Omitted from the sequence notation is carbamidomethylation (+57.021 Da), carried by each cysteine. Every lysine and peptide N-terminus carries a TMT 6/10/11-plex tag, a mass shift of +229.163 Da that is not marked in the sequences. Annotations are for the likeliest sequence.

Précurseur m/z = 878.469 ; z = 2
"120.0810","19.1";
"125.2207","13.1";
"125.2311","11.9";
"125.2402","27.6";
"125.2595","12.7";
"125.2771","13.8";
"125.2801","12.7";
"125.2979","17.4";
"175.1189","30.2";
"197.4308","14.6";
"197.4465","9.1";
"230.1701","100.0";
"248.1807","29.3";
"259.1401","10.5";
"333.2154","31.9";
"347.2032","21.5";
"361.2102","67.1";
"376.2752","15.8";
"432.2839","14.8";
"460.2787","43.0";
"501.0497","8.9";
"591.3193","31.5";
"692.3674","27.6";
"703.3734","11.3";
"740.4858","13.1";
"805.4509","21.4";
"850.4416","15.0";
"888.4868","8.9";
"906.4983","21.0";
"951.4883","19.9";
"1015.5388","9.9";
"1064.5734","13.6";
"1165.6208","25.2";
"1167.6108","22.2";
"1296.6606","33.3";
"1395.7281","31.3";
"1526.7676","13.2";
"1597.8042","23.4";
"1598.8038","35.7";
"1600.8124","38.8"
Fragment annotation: [(230.1701, "intact tag"), (361.2102, "b1"), (460.2787, "b2"), (1296.6606, "y12"), (333.2154, "a1"), (591.3193, "b3"), (1395.7281, "y13"), (175.1189, "y1"), (692.3674, "b4"), (1165.6208, "y11"), (1167.6108, "b9"), (347.2032, "y3"), (805.4509, "b5"), (906.4983, "b6"), (951.4883, "y9"), (120.0810, "imm. F"), (850.4416, "y8"), (432.2839, "a2"), (1064.5734, "y10"), (703.3734, "y7"), (259.1401, "y2-NH3"), (888.4868, "b6-H2O")]
ID: MVMTLTFGGIQ(+0.98)ATR - 0.98
Modifications: deamidation on Q11
Chemical formula: C74[13C]4H131N18[15N]O22S2
Monoisotopic mass: 1754.9262 Da
Explained intensity: 66%
Cleavages seen: 10 of 13
Protein: Cellular retinoic acid-binding protein 1 (fabp7a, A0A8C5F734)
Position in protein: 114-127
Species: Gadus morhua
Neutral mass: 1754.923 Da

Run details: Species: Gadus morhua. Digestion of the proteins employed trypsin. Acquisition details: instrument Q Exactive, fragmentation HCD.